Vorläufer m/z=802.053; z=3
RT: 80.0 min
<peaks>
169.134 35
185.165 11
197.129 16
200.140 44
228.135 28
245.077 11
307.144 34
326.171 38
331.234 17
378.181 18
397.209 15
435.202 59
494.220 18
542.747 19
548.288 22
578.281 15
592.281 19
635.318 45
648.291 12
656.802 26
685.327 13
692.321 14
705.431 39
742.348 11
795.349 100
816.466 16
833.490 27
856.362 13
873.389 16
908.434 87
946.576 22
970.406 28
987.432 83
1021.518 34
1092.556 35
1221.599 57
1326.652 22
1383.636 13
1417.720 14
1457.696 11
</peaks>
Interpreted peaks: 169.134 = int. PV-CO, 197.129 = int. PV, 200.140 = a2, 228.135 = b2, 307.144 = y2, 326.171 = int. PVE, 378.181 = y3, 397.209 = int. PVEA, 435.202 = y4, 548.288 = y5, 635.318 = y6, 685.327 = b7, 742.348 = b8, 795.349 = y7, 856.362 = b9-NH3, 873.389 = b9, 908.434 = y8, 970.406 = b10-NH3, 987.432 = b10, 1021.518 = y9, 1092.556 = y10, 1221.599 = y11, 1383.636 = b14, 1417.720 = y13
Suggested sequence: NLGGTNQGMNPVEALLC(+57.02)SLGAC(+57.02)K
Probability: 0.99
Competing matches: none in contention
Bonds covered: 15 of 22 | Source protein: OsmC family peroxiredoxin (GPY51_04025, A0A6L9JJH6) | Residues: 34-56 | Species: Photorhabdus laumondii | Observed mass: 2403.137 Da | Order not shown by the fragments: N1-L2, G3-Q7, P11-V12, C22-K23
Probably co-isolated: IVGIHGIGFGMDEMLQGFAVALK (3+, m/z 801.76): 331.234 = y3, 705.431 = y7, 833.490 = y8, 946.576 = y9, 1326.652 = b13, 1457.696 = b14

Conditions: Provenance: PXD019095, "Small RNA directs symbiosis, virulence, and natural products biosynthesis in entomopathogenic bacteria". organism=Photorhabdus laumondii. The protease here was trypsin. Analysis was carried out on Q Exactive.